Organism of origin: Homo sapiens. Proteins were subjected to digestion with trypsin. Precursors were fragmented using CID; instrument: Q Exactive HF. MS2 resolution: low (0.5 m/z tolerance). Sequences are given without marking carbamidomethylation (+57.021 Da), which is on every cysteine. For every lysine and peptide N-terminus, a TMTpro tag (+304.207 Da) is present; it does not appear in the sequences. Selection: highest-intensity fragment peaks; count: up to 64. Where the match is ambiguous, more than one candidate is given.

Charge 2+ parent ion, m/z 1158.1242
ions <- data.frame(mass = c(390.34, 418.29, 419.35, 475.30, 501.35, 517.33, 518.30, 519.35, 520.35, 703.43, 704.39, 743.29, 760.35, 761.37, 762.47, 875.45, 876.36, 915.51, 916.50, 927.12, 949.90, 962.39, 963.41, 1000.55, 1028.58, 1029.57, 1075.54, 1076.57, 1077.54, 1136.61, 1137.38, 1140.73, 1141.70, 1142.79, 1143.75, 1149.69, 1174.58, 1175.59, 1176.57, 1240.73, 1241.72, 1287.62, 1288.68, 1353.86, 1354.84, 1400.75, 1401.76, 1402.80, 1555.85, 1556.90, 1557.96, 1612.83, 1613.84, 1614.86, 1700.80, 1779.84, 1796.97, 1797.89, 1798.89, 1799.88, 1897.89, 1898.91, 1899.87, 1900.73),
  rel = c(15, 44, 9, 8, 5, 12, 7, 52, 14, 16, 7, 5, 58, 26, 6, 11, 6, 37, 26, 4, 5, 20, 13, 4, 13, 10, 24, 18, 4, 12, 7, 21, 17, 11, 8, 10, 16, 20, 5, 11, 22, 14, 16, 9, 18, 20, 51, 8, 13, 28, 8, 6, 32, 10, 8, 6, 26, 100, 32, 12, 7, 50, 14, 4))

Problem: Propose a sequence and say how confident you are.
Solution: {"LTPSPDIIVLSDNEASSPR": "99%"}

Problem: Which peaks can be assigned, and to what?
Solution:
mz,ion
760.35,y_7
519.35,b_2
418.29,b_1
915.51,b_6
1796.97,y_17
761.37,y_7 iso1
916.50,b_6 iso1
1075.54,y_10
962.39,y_9
1400.75,y_13
1076.57,y_10 iso1
1141.70,b_8
1174.58,y_11
703.43,b_4
390.34,a_1
1287.62,y_12
520.35,b_2 iso1
1028.58,b_7
963.41,y_9 iso1
1555.85,b_12
517.33,y_5
1142.79,b_8 iso1
1240.73,b_9
875.45,y_8
1029.57,b_7 iso1
419.35,b_1 iso1
1353.86,b_10
1897.89,y_18
704.39,b_4 iso1
1779.84,y_17-17
1612.83,y_15
876.36,y_8 iso1
743.29,y_7-17
501.35,b_2-18
1000.55,a_7

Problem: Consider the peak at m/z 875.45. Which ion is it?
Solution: Ion: y_8. m/z: 875.45. Corresponds to the last 8 residues (DNEASSPR), charge 1+.

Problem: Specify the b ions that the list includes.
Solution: b1, b2, b4, b6, b7, b8, b9, b10 and b12.

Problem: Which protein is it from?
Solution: Transcriptional repressor p66-beta (GATAD2B, Q8WXI9), residues 119 to 137.